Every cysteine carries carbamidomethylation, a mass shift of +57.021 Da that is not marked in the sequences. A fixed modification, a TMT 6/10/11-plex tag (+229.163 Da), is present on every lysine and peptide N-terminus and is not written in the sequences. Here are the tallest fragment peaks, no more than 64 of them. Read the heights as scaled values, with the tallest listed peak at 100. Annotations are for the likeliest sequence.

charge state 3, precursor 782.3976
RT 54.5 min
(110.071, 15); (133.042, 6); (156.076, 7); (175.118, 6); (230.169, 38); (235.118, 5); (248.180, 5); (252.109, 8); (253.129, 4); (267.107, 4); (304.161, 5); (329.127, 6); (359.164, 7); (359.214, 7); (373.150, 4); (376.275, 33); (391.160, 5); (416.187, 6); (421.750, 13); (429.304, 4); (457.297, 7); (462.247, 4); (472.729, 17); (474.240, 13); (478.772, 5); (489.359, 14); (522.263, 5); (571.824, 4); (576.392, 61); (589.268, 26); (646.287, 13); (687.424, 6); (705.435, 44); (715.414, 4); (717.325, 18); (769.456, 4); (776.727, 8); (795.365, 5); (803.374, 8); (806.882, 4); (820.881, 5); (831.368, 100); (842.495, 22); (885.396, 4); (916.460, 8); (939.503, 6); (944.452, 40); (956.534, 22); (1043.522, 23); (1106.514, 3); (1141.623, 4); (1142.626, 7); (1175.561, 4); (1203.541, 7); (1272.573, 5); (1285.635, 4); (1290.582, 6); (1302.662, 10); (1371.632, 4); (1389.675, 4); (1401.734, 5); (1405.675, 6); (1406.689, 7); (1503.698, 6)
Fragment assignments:
immonium H	110.071
immonium C(cam)	133.042
tag ion	230.169
int(NH)	252.109
int(HE)	267.107
b1	359.214
y1	376.275
y5++	421.750
b2	474.240
y6++	478.772
y2	489.359
y8++	571.824
y3	576.392
b3	589.268
b4	646.287
y4-H2O	687.424
y4	705.435
b5	717.325
precursor-NH3+++	776.727
a6	803.374
b13++	820.881
b6	831.368
y5	842.495
b14++	885.396
a7	916.460
y6-NH3	939.503
b7	944.452
y6	956.534
b8	1043.522
y8	1142.626
a9	1175.561
b9	1203.541
b10-H2O	1272.573
y9-NH3	1285.635
b10	1290.582
y9	1302.662
b11-H2O	1371.632
y10	1401.734
b12	1503.698
Sequences that fit:
  EDDGANIVCSVNHESLK, probability 0.99
Modifications: only the fixed ones
Molecular formula: C92[13C]8H163N25[15N]2O35S
Theoretical neutral mass: 2344.1735 Da
Precursor error: -1.1 ppm
Share of listed intensity explained: 82%
Bonds covered: 16 of 16
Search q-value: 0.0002
Protein: Cell adhesion molecule 3 (Cadm3, Q99N28)
Organism: Mus musculus
Precursor neutral mass: 2344.171 Da
Residues the ladder does not order: none

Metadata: Organisms in this study: Homo sapiens and Mus musculus. Sample conditions: method: TMT isobaric labelling, high pH reversed-phase fractionation, nanoLC-MS/MS DDA; fraction: fraction 7. Enzyme used for proteolysis: trypsin. The technique used to fragment the peptides was HCD.